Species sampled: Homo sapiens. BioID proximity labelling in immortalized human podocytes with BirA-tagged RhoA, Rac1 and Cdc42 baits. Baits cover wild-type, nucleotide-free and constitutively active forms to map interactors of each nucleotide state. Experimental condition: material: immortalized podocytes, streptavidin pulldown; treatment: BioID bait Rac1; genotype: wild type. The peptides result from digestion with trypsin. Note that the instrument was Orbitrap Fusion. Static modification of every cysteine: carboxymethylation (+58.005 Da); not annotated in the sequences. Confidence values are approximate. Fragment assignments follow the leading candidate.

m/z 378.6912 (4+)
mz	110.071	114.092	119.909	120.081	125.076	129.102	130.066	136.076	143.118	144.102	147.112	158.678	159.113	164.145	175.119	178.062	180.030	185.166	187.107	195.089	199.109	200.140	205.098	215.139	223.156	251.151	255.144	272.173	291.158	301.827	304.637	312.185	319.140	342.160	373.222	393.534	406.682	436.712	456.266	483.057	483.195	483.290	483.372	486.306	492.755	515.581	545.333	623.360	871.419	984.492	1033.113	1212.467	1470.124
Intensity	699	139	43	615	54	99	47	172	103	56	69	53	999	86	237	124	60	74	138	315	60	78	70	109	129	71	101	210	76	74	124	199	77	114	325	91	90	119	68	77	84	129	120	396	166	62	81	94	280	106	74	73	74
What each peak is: 175.119 = y1; 272.173 = y2; 373.222 = y3; 486.306 = y4; 623.360 = y5; 312.185 = y5(2+); 871.419 = y7; 984.492 = y8; 492.755 = y8(2+); 393.534 = y10(3+); 187.107 = b2; 255.144 = y2-NH3; 159.113 = a2; 195.089 = internal GH; 199.109 = internal TP; 205.098 = internal FG; 215.139 = internal LT; 223.156 = internal HI-CO; 251.151 = internal HI; 342.160 = internal FGH; 110.071 = H immonium; 120.081 = F immonium
Sequences that fit:
- SVFGHICSHLTPR, firm, 99%
Modifications: only the fixed ones
Precursor mass error: +0.4 ppm
Share of listed intensity explained: 67%
Protein: Myb-binding protein 1A (MYBBP1A, Q9BQG0)
Residues: 672-684
Precursor neutral mass: 1510.736 Da
Order not shown by the fragments: S1-V2, G4-H5, C7-S8